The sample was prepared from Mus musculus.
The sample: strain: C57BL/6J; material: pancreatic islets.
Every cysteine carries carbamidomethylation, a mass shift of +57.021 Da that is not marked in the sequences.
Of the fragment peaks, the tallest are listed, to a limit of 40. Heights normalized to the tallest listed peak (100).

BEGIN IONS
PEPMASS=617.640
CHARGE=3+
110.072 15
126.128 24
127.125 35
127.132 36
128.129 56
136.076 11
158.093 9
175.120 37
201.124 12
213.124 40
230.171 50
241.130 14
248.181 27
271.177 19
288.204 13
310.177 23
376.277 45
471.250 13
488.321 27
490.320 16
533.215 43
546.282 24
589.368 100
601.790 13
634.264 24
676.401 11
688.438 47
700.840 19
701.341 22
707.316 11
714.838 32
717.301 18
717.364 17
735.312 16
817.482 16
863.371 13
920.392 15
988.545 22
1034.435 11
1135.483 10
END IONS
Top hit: TRCN[Deamidated]TTQGNEVTSILR
Conf.: 99%
Modifications: deamidation on N4; Elemental formula: C73H127N25O29S; Cleavages seen: 12 of 15; Measured neutral mass: 1849.898 Da
Annotated peaks:
m/z 589.368: y_5+
m/z 688.438: y_6+
m/z 533.215: b_4+
m/z 175.120: y_1+
m/z 488.321: y_4+
m/z 634.264: b_5+
m/z 988.545: y_9+
m/z 271.177: y_2-NH3+
m/z 717.301: b_6-H2O+
m/z 717.364: y_13++
m/z 817.482: y_7+
m/z 735.312: b_6+
m/z 920.392: b_8+
m/z 241.130: b_2-NH3+
m/z 288.204: y_2+
m/z 863.371: b_7+
m/z 201.124: int VT
m/z 707.316: a_6+
m/z 1034.435: b_9+
m/z 158.093: y_1-NH3+